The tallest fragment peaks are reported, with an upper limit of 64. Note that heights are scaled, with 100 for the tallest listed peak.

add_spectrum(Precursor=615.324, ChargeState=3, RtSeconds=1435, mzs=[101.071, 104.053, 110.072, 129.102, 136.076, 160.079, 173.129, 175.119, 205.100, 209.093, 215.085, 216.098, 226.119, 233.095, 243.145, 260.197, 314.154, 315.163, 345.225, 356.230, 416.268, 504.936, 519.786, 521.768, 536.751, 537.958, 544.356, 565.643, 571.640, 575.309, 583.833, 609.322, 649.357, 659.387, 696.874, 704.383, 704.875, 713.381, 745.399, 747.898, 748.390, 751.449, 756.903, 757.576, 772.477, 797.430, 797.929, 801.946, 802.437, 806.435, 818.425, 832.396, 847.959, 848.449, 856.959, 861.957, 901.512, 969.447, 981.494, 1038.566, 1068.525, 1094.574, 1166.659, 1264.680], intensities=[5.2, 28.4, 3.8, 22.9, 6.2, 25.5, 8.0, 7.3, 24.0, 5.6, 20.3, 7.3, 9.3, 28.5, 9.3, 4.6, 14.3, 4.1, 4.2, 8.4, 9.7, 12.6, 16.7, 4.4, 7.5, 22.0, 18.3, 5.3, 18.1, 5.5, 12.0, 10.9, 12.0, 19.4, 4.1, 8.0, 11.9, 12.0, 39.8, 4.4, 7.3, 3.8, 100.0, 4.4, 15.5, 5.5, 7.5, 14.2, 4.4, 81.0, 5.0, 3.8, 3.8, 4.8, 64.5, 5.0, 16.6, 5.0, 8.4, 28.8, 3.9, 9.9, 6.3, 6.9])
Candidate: MTVSQMKHEIDKAGLR [99%]
Mods: none
Matched intensity: 74%
Backbone bonds with an ion: 14 of 15
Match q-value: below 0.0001
Taxon: Cellulophaga lytica
Fragment ions: y(1) at 175.119 | y(3) at 345.225 | y(4) at 416.268 | y(5) at 544.356 | y(6) at 659.387 | y(7) at 772.477 | y(8) at 901.512 | y(9) at 1038.566 | y(9)^2+ at 519.786 | y(10) at 1166.659 | y(10)^2+ at 583.833 | y(11)^2+ at 649.357 | y(12)^2+ at 713.381 | y(13)^2+ at 756.903 | y(13)^3+ at 504.936 | y(14)^2+ at 806.435 | y(14)^3+ at 537.958 | y(15)^2+ at 856.959 | y(15)^3+ at 571.640 | b(2) at 233.095 | b(9)^2+ at 536.751 | y(12)-H2O^2+ at 704.383 | y(12)-NH3^2+ at 704.875 | y(13)-H2O^2+ at 747.898 | y(13)-NH3^2+ at 748.390 | y(14)-H2O^2+ at 797.430 | y(14)-NH3^2+ at 797.929 | y(15)-H2O^2+ at 847.959 | y(15)-NH3^2+ at 848.449 | b(2)-H2O at 215.085 | b(3)-H2O at 314.154 | a(2) at 205.100 | precursor-H2O^3+ at 609.322 | int(SQ) at 216.098 | Q immonium at 101.071 | M immonium at 104.053 | H immonium at 110.072
Further peaks fit a co-eluting peptide: NKLPQGIIYDKADELK/3 at m/z 615.68, with b(2) at 243.145 | y(2) at 260.197 | b(3) at 356.230 | b(7) at 751.449 | y(7) at 818.425 | y(8) at 981.494 | y(9) at 1094.574 | y(11) at 1264.680

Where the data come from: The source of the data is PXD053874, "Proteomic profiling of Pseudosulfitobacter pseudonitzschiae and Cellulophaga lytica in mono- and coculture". The study covers Cellulophaga lytica and Pseudosulfitobacter pseudonitzschiae. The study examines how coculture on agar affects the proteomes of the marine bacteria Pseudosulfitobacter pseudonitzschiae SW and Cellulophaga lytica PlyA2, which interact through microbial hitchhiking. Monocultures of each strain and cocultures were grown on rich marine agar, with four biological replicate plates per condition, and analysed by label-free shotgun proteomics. Enzymatic digestion was performed using trypsin. Setup: Orbitrap Exploris 480, HCD.